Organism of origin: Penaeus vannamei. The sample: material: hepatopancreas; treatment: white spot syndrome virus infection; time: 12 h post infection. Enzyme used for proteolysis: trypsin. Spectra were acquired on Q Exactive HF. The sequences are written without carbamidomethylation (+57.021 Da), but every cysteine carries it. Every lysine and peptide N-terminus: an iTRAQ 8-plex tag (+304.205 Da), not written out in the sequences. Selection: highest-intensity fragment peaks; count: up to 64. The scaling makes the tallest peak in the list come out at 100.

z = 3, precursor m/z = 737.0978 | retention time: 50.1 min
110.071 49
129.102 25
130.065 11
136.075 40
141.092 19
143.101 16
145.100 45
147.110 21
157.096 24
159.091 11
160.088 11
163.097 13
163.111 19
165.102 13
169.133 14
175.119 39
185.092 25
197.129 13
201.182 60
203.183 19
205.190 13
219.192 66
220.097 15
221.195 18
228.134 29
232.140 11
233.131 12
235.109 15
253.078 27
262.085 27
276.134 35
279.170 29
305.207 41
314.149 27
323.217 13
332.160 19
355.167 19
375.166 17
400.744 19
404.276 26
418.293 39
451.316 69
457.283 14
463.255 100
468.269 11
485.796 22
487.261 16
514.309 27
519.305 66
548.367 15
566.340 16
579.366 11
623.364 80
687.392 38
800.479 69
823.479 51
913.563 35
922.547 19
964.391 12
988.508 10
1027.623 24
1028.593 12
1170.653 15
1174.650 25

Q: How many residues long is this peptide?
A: The peptide is 16 residues long.

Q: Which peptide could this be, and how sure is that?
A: VDPAIIGGM[Oxidation]IVSIGDK - high, 99%

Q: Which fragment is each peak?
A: IGG internal 228.134 | GGM[Oxidation] internal 262.085 | IGGM[Oxidation] internal 375.166 | b1 404.276 | y1 451.316 | b2 519.305 | y2 566.340 | y3 623.364 | b4 687.392 | b5 800.479 | y5 823.479 | b6 913.563 | y6 922.547 | b9 1174.650

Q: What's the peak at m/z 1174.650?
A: For m/z 1174.650, the assignment is b9: the first 9 residues (VDPAIIGGM), charge 1+.

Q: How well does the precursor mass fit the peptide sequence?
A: +3.0 ppm, based on a calculated m/z of 737.0956.

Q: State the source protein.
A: Oligomycin sensitivity conferral protein (C7M84_001091, A0A3R7QVW0), residues 166 to 181.